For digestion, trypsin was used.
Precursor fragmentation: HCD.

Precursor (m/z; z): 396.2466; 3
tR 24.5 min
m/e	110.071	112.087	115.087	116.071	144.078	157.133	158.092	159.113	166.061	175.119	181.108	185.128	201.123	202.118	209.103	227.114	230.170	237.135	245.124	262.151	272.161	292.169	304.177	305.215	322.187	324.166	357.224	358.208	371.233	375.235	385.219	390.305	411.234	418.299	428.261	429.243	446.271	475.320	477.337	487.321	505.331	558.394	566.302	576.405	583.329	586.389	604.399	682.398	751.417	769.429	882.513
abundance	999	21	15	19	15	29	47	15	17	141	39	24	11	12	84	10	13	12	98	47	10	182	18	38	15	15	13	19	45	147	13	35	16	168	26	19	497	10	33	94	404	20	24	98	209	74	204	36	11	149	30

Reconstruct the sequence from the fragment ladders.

Precursor m/z 396.2466 at 3+ works out to 1185.718 Da neutral mass.

y ions, from the C-terminus, starting at water plus a proton (19.018):
y1 175.119: +156.101 = R
y2 262.151: +87.032 = S
y3 375.235: +113.084 = L/I
y4 446.271: +71.036 = A
y5 583.329: +137.058 = H
y6 682.398: +99.069 = V
y7 769.429: +87.031 = S
Gap from the last y ion to MH+: 417.30 = L/I with the terminal +304.21

For the b series, read from the N-terminus and start from a proton (1.007):
b1 418.299: +417.292 = L/I with the terminal +304.21
b2 505.331: +87.032 = S
b3 604.399: +99.068 = V

The peptide comes out as [TMTpro]-LSVHALSR, calculated mass 1185.715 Da. The masses do not tell L from I, so that choice is not read from the ladders.

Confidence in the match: 0.99
Matched peaks: 110.071 = immonium H, 112.087 = immonium R-17, 157.133 = int AL-28, 158.092 = y1-17, 175.119 = y1, 181.108 = int HA-28, 185.128 = int AL, 201.123 = int LS, 209.103 = int HA, 237.135 = int VH, 245.124 = y2-17, 262.151 = y2, 272.161 = int ALS, 292.169 = y5^2, 305.215 = tag ion, 322.187 = int HAL, 324.166 = int SVH, 357.224 = y3-18, 358.208 = y3-17, 371.233 = b4^2, 375.235 = y3, 385.219 = y7^2, 390.305 = a1, 418.299 = b1, 428.261 = y4-18, 429.243 = y4-17, 446.271 = y4, 477.337 = a2, 487.321 = b2-18, 505.331 = b2, 566.302 = y5-17, 576.405 = a3, 583.329 = y5, 586.389 = b3-18, 604.399 = b3, 682.398 = y6, 751.417 = y7-18, 769.429 = y7